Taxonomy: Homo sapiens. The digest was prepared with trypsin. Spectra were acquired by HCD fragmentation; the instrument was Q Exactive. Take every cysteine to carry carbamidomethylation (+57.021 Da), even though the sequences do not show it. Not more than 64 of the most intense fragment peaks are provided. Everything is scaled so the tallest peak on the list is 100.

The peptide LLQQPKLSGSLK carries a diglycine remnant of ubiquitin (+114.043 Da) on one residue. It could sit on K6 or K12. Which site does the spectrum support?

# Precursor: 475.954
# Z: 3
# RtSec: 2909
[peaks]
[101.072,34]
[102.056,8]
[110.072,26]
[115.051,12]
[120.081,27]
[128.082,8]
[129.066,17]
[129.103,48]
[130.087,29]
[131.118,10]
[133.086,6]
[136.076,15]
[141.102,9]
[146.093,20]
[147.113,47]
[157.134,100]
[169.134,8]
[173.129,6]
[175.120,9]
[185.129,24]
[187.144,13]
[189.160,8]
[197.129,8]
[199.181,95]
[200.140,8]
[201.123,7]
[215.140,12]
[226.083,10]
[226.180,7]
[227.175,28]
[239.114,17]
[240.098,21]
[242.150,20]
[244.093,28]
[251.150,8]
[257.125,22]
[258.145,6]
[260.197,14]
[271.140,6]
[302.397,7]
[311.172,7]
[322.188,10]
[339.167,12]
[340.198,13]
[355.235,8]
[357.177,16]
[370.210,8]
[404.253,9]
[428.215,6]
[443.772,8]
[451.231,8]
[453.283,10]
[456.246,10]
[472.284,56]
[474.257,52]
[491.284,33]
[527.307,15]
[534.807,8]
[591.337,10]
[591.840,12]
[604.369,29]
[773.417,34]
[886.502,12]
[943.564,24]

The fragment evidence, y1 at 147.113, y5 at 491.284 and y6 at 604.369, agrees with K6 but not with K12. The modification lies on K6, hence LLQQPK[+114.0429]LSGSLK.

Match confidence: near certain, 99%
Matched peaks:
147.11 → y1
260.20 → y2
404.25 → y4
491.28 → y5
604.37 → y6
943.56 → y8
472.28 → y8^2
227.18 → b2
355.24 → b3
129.10 → y1-H2O
130.09 → y1-NH3
474.26 → y5-NH3
527.31 → y9-H2O^2
591.34 → y10-H2O^2
199.18 → a2
258.15 → int. LSG
370.21 → int. LQQ
453.28 → int. PK[+114.0429]L
101.07 → Imm-Q
591.84 → y10-H2O^2 13C